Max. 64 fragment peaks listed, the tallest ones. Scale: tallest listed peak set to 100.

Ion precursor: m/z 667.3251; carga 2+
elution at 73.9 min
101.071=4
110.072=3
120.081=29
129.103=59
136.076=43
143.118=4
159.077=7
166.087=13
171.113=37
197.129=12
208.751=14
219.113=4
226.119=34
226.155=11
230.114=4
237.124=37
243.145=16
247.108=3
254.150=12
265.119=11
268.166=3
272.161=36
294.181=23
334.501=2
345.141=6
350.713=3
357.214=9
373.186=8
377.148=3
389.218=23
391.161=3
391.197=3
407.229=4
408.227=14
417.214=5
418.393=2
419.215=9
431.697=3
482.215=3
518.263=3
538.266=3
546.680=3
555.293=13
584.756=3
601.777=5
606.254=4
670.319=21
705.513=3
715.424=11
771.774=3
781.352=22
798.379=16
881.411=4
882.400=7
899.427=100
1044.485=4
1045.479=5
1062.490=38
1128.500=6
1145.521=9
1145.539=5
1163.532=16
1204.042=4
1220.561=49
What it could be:
#1 LGTYTQDFNKF (confidence 99%)
Formula: C62H88N14O19
Theoretical neutral mass: 1332.6350 Da
Mass error: +0.5 ppm
Backbone bonds with an ion: 10 of 10
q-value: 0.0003
From protein: Calcitonin (CALCA, P01258)
Protein positions: 93-103
Observed mass: 1332.636 Da
Ion assignments: 101.07 is immonium Q; 120.08 is immonium F; 136.08 is immonium Y; 143.12 is a2; 159.08 is internal GT; 166.09 is y1; 171.11 is b2; 230.11 is internal TQ; 237.12 is internal TY-CO; 243.15 is internal NK; 247.11 is internal TY-H2O; 254.15 is b3-H2O; 265.12 is internal TY; 272.16 is b3; 294.18 is y2; 345.14 is internal TQD; 377.15 is internal DFN; 391.16 is internal QDF; 391.20 is y3-NH3; 408.23 is y3; 417.21 is b4-H2O; 518.26 is b5-H2O; 538.27 is y4-NH3; 555.29 is y4; 601.78 is y10-H2O^2+; 670.32 is y5; 781.35 is y6-NH3; 798.38 is y6; 881.41 is y7-H2O; 882.40 is y7-NH3; 899.43 is y7; 1044.49 is y8-H2O; 1062.49 is y8; 1145.52 is y9-H2O; 1163.53 is y9; 1220.56 is y10

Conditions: Sample organism: Homo sapiens. Experimental condition: material: lung tumor tissue; clinical group: non-small cell lung carcinoma; extract: MHC class I immunoprecipitation (W6/32), eluted peptides. No digest: the peptides were measured without adding a protease. Mass spectrometer: orbitrap.